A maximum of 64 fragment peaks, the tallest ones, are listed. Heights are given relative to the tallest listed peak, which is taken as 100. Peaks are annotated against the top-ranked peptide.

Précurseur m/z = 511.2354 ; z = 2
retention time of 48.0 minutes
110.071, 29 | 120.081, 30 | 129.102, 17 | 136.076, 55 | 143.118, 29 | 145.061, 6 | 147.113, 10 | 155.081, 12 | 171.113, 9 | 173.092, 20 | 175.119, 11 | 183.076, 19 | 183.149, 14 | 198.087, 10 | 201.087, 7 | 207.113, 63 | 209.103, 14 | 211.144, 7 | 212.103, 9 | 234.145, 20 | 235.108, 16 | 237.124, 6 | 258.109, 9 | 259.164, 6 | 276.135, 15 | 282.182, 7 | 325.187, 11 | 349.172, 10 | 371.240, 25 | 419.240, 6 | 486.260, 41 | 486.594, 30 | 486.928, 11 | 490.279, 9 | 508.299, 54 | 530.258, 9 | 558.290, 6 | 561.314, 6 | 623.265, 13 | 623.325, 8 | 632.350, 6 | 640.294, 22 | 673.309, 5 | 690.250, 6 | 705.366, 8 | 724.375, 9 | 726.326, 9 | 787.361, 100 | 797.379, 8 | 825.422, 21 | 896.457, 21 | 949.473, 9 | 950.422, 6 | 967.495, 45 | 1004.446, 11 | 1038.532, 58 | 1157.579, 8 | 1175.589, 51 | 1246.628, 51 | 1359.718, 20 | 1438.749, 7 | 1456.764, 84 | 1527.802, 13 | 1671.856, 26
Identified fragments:
- y1 +K, 147.11
- y2 +S, 234.15
- y3 +D, 349.17
- y5 +QY, 640.29
- y6 +F, 787.36
- y7 +Y, 950.42
- b2 +AY, 235.11
- y1-H2O, 129.10
- y5-NH3, 623.27
- a2, 207.11
- imm(F), 120.08
- imm(Y), 136.08
Peptide matches:
1. AYFQYDSK 99%
Bond coverage: 6 of 7
Neutral mass: 1020.456 Da
Termini: one end was not made by the enzyme
Residues whose order the peaks leave open: Q4-Y5

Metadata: The digest was prepared with trypsin. For these measurements the instrument was Orbitrap Exploris 480.